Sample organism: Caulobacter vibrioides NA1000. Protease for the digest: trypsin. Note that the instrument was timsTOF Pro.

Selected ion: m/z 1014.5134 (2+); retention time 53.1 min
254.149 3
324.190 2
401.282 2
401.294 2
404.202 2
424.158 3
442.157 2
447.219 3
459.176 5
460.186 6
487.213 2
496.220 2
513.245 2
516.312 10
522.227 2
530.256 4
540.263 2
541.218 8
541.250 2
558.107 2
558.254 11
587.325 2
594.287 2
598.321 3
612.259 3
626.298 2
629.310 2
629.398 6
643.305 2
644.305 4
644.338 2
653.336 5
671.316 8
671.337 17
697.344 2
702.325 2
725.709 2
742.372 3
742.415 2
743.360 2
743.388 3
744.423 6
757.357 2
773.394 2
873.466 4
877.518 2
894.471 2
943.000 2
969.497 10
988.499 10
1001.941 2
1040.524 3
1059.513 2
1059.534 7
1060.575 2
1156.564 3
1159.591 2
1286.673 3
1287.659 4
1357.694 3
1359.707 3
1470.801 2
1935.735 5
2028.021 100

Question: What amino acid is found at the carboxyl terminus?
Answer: It is arginine (R).

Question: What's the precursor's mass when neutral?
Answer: That works out to 2027.012 Da: (m/z − 1.00728) × 2.

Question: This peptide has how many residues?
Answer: Residue count: 19.

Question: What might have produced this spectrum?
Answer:
1. GSDQAVLAQVADEDLDLLR: 99%

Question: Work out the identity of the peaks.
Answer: y3 (401.282) | b5-NH3 (442.157) | b5 (459.176) | y4 (516.312) | a6 (530.256) | b6-NH3 (541.218) | b6 (558.254) | y5 (629.398) | b7-H2O (653.336) | b7 (671.337) | b8 (742.372) | y6 (744.423) | y7 (873.466) | b10 (969.497) | y8 (988.499) | b11 (1040.524) | y9 (1059.534) | y11 (1286.673) | y12 (1357.694) | y13 (1470.801) | parent (2028.021)

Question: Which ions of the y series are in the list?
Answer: y3, y4, y5, y6, y7, y8, y9, y11, y12 and y13.

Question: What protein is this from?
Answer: N-succinylarginine dihydrolase 1 (astB1, Q9AAL4), residues 79 to 97.

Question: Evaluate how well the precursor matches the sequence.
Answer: Theory gives m/z 1014.5158; the error is then -2.4 ppm.